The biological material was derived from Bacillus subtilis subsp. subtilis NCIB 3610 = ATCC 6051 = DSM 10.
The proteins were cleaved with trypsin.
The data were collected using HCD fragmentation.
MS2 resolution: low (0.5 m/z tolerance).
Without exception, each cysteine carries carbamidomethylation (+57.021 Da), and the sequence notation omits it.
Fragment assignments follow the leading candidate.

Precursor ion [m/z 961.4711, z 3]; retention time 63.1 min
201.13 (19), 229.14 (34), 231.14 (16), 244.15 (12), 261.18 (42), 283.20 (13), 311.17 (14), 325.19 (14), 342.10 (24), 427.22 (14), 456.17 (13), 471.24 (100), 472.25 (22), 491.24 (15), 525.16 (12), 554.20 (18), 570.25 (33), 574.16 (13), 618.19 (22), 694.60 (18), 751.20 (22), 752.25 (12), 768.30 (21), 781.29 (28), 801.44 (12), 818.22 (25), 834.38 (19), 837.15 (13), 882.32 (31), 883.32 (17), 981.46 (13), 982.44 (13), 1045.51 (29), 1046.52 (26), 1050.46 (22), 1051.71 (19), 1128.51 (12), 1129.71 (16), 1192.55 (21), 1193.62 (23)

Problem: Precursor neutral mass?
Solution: 2881.391 Da, the result of (m/z minus 1.00728) times 3.

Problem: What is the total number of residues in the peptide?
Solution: Residue count: 24.

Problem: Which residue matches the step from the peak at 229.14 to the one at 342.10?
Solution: gap=112.96; residue=leucine or isoleucine (L/I); residue mass=113.08

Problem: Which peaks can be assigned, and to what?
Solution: [(261.18, "y2 +NK"), (471.24, "y4 +PI"), (618.19, "y5 +M(+15.99)"), (781.29, "y6 +Y"), (882.32, "y7 +T"), (1045.51, "y8 +Y"), (1192.55, "y9 +F"), (229.14, "b2 +VE"), (342.10, "b3 +L"), (456.17, "b4 +N"), (570.25, "b5 +N"), (768.30, "b7 +PT"), (1051.71, "b18²⁺"), (244.15, "y2-NH3"), (801.44, "b14-H2O²⁺"), (201.13, "a2"), (472.25, "y4 iso1"), (883.32, "y7 iso1")]

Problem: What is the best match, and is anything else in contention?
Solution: VELNNPTPYFTELTAFYTYM(+15.99)PINK
Conf.: secure

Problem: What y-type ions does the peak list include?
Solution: y2, y4, y5, y6, y7, y8 and y9.